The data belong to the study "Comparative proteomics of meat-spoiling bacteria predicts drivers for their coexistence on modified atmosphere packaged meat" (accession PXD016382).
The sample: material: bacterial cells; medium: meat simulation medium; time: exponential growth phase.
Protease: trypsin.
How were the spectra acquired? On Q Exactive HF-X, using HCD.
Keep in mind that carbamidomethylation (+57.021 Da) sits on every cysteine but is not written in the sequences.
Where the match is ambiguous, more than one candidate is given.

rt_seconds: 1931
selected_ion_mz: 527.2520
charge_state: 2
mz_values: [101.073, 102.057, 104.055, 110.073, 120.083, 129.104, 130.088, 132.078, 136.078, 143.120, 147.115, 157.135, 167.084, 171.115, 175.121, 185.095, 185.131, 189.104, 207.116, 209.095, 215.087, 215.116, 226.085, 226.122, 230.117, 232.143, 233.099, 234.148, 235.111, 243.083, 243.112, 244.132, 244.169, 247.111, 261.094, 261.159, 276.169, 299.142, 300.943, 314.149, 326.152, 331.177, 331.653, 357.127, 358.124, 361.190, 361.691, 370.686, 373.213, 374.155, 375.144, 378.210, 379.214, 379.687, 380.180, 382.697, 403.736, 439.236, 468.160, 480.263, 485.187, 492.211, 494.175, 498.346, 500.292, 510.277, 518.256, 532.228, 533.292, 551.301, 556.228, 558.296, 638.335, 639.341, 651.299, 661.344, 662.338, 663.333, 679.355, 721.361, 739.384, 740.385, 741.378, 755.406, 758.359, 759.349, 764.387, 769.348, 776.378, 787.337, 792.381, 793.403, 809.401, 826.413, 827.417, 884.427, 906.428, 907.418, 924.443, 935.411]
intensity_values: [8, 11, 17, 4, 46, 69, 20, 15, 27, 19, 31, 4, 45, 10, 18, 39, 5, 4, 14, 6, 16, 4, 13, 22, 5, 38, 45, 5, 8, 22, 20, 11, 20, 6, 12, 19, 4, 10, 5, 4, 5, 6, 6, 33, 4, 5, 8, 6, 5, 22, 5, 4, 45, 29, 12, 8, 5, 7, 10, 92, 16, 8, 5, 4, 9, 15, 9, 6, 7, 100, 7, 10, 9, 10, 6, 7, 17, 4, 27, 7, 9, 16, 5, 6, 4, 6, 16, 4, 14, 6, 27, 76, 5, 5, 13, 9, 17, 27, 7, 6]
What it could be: {"EMNQATFGR": "99%"}
Elemental formula: C43H68N14O15S; Precursor mass error: +17.6 ppm; Intensity explained: 49%; Backbone bonds with an ion: 8 of 8; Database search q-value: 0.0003; Neutral mass: 1052.489 Da
Assigned peaks: 175.121 (y1 +R) | 232.143 (y2 +G) | 379.214 (y3 +F) | 480.263 (y4 +T) | 551.301 (y5 +A) | 679.355 (y6 +Q) | 793.403 (y7 +N) | 924.443 (y8 +M) | 261.094 (b2 +EM) | 215.116 (y2-NH3) | 533.292 (y5-H2O) | 661.344 (y6-H2O) | 662.338 (y6-NH3) | 331.177 (y6-H2O++) | 776.378 (y7-NH3) | 906.428 (y8-H2O) | 907.418 (y8-NH3) | 243.083 (b2-H2O) | 357.127 (b3-H2O) | 485.187 (b4-H2O) | 556.228 (b5-H2O) | 102.057 (a1) | 233.099 (a2) | 243.112 (int. NQ) | 314.149 (int. NQA) | 374.155 (int. MNQ) | 101.073 (Q immonium) | 104.055 (M immonium) | 120.083 (F immonium)